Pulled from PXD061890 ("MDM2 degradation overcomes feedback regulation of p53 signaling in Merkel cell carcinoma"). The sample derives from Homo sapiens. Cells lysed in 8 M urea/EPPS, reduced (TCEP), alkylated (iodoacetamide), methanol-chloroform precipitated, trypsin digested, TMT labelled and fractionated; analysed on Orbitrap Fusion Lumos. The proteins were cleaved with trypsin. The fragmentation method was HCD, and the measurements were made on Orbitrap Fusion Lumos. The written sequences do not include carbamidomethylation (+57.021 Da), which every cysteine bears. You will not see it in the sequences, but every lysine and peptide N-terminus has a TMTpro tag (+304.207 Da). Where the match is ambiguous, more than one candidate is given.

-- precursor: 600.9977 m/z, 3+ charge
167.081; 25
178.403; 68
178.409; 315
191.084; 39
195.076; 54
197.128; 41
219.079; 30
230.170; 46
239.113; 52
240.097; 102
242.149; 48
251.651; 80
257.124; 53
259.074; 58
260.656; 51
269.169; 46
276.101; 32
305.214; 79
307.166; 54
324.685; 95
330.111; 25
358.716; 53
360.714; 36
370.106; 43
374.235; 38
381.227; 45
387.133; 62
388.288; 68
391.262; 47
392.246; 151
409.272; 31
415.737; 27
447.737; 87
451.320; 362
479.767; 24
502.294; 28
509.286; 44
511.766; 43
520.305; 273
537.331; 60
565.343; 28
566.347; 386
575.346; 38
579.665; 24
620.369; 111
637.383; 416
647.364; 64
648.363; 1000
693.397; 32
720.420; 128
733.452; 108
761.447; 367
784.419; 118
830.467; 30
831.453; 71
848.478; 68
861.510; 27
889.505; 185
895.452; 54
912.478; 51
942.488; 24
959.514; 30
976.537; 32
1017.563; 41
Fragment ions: 451.32 -> y1 +K | 566.35 -> y2 +D | 637.38 -> y3 +A | 784.42 -> y4 +M[Oxidation] | 912.48 -> y5 +Q | 392.25 -> b1 +S | 520.31 -> b2 +Q | 648.36 -> b3 +Q | 761.45 -> b4 +I | 889.51 -> b5 +Q | 1017.56 -> b6 +Q | 720.42 -> y4-CH4SO | 848.48 -> y5-CH4SO | 895.45 -> y5-NH3 | 447.74 -> y5-H2O++ | 976.54 -> y6-CH4SO | 511.77 -> y6-H2O++ | 502.29 -> b2-H2O | 620.37 -> a3 | 733.45 -> a4 | 861.51 -> a5 | 579.67 -> precursor-CH4SO+++ | 191.08 -> int(M[Oxidation]A-CO) | 219.08 -> int(M[Oxidation]A) | 242.15 -> int(QI) | 257.12 -> int(QQ) | 276.10 -> int(QM[Oxidation]) | 305.21 -> whole tag
Ranking: {"SQQIQQM[Oxidation]ADK": "99%"}
Mods: oxidation on M7
Formula: C63[13C]14H131N17[15N]4O25S
Monoisotopic mass: 1799.9697 Da
Precursor mass error: +0.9 ppm
Backbone bonds with an ion: 9 of 9
Protein match: Isoform 4 of Citron Rho-interacting kinase (CIT, O14578-4)
Location: 725-734
Species: Homo sapiens
Observed mass: 1799.971 Da